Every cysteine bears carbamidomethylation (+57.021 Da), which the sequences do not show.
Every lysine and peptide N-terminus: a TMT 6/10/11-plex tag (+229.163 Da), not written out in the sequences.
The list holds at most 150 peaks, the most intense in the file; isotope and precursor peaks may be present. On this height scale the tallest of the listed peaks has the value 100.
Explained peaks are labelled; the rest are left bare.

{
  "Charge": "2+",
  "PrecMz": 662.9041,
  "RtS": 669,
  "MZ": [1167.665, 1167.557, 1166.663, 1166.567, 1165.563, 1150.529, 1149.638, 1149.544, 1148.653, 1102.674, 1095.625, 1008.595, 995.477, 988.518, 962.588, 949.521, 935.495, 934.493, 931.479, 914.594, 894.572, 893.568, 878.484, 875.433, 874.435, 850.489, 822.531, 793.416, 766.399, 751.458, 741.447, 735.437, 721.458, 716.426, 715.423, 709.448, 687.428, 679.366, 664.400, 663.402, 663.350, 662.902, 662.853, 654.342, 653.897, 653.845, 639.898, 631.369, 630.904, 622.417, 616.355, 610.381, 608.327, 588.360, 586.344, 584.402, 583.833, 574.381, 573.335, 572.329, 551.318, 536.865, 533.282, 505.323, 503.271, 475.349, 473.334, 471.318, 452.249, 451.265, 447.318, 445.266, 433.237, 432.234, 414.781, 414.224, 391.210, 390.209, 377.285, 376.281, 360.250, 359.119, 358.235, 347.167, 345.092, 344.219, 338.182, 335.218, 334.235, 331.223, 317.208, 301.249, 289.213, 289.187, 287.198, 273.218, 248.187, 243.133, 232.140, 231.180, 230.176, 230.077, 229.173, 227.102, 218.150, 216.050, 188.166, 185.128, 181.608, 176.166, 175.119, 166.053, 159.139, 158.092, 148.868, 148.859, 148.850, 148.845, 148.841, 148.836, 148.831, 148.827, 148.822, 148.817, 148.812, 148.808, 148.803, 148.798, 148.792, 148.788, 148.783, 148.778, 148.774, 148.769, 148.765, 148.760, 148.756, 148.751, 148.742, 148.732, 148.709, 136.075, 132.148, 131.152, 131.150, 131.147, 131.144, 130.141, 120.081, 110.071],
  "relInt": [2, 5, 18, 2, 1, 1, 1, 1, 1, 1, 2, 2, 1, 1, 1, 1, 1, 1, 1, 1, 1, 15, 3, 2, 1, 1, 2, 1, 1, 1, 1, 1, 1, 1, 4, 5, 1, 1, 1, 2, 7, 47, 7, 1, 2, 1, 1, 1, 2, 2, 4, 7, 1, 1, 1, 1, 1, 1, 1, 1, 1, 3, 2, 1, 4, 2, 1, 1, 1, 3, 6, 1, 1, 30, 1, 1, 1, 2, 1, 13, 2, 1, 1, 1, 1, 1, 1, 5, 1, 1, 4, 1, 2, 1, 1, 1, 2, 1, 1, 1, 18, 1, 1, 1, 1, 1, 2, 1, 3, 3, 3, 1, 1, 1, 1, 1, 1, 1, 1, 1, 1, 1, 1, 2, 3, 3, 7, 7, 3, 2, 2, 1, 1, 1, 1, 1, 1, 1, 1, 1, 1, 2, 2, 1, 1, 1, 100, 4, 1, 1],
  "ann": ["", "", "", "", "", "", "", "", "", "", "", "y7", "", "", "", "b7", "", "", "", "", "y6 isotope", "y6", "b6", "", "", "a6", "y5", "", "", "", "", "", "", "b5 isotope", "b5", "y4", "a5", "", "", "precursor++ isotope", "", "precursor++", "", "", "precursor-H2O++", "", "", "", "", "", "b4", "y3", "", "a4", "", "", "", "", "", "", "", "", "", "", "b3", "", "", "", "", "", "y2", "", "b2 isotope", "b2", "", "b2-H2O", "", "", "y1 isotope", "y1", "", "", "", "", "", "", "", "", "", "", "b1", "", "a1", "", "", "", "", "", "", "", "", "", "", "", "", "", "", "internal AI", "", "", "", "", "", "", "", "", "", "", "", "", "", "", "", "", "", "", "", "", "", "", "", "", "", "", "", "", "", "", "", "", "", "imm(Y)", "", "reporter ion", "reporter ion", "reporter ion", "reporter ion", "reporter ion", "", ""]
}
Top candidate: SN[Deamidated]AIVYAK (secure, 99%)
Modified residues: deamidation on N2 | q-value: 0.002 | Source protein: Bifunctional purine biosynthesis protein PurH (purH, Q8X611) | Protein's organism: Escherichia coli | Observed mass: 1323.794 Da

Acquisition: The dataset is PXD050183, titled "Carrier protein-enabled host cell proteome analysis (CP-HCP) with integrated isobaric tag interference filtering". Sampled organism(s): Escherichia coli. Proteolysis: trypsin. Fragmentation: HCD; instrument: Orbitrap Fusion.